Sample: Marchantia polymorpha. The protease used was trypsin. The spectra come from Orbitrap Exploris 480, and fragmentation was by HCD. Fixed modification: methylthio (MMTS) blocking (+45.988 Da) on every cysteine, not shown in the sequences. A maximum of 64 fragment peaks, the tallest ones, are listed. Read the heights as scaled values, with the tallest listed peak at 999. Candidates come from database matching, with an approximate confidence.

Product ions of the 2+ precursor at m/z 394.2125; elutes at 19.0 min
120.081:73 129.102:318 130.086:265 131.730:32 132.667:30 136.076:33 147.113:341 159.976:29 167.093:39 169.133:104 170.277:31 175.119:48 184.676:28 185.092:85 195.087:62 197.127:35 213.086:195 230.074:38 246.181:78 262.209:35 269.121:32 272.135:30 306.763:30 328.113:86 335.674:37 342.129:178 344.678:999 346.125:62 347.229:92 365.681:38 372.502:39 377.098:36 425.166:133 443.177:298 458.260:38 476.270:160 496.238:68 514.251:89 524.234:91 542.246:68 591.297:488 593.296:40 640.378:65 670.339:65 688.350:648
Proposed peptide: VPDETVK - 99%
Modified residues: none
Precursor mass error: -2.4 ppm
Intensity explained: 83%
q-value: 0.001
Interpreted peaks:
129.102 → y1-H2O
130.086 → y1-NH3
147.113 → y1
169.133 → a2
185.092 → internal-PD-CO
197.127 → b2
213.086 → internal-PD
246.181 → y2
328.113 → internal-DET-H2O
335.674 → y6-H2O^2+
342.129 → internal-PDE
344.678 → y6^2+
346.125 → internal-DET
347.229 → y3
443.177 → internal-PDET
458.260 → y4-H2O
476.270 → y4
514.251 → a5
524.234 → b5-H2O
542.246 → b5
591.297 → y5
670.339 → y6-H2O
688.350 → y6